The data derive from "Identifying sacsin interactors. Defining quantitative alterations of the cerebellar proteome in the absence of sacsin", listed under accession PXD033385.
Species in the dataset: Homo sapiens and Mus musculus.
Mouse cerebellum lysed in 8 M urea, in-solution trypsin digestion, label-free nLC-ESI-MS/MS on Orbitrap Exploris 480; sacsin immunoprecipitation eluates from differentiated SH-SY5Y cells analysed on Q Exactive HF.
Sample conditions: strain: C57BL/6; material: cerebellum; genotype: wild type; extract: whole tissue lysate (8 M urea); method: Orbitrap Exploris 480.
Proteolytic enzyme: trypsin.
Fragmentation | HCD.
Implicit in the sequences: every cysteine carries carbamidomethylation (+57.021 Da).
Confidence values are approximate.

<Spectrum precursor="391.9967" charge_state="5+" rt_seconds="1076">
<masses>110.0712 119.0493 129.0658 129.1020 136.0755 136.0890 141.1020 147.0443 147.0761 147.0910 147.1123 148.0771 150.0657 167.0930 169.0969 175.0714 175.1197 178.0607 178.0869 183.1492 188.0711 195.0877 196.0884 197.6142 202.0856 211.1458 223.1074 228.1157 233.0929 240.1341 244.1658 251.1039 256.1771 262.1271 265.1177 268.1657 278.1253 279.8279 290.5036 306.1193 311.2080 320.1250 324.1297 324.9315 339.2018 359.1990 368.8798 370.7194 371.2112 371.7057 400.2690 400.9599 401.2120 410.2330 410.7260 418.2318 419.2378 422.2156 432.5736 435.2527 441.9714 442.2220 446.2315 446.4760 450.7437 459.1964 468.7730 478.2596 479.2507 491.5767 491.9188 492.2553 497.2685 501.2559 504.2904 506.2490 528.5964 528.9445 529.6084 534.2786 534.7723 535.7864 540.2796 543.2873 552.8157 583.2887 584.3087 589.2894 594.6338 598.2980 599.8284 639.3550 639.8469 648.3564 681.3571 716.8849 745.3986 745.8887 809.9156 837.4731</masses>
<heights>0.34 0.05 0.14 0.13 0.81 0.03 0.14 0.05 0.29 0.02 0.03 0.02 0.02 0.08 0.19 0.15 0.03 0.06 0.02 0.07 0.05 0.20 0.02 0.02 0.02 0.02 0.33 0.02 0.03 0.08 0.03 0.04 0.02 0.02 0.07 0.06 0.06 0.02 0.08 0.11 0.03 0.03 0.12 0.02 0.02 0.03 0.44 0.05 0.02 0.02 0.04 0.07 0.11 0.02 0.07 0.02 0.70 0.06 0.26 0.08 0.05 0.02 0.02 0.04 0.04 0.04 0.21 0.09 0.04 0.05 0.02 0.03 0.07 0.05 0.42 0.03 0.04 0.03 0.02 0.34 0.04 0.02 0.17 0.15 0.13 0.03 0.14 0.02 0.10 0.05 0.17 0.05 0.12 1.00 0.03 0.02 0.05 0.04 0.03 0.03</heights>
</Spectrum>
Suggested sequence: SSYEGHPLSEERRPSPK
Probability: 0.99
PTMs: none
Chemical formula: C83H130N26O29
Explained intensity: 55%
Bonds covered: 10 of 16
Protein's organism: Mus musculus
Assigned peaks: 648.3564 (y11(2+)) | 136.0755 (imm. Y) | 534.2786 (y9-18(2+)) | 110.0712 (imm. H) | 223.1074 (int. SY-28) | 147.0761 (a2) | 432.5736 (y11(3+)) | 195.0877 (int. GH) | 599.8284 (y10(2+)) | 540.2796 (y14(3+)) | 543.2873 (y9(2+)) | 175.0714 (b2) | 129.1020 (y1-18) | 324.1297 (int. EGH) | 639.8469 (y11-17(2+)) | 306.1193 (int. EGH-18) | 594.6338 (y15(3+)) | 478.2596 (y12(3+)) | 167.0930 (int. GH-28) | 435.2527 (y7(2+)) | 290.5036 (y7(3+)) | 497.2685 (y13(3+)) | 183.1492 (int. PL-28) | 639.3550 (y11-18(2+)) | 745.3986 (y13(2+)) | 534.7723 (y9-17(2+)) | 251.1039 (int. SY) | 244.1658 (y2) | 147.1123 (y1) | 233.0929 (int. SY-18) | 809.9156 (y14(2+)) | 320.1250 (b3-18) | 410.2330 (y4-18) | 716.8849 (y12(2+)) | 211.1458 (int. PL)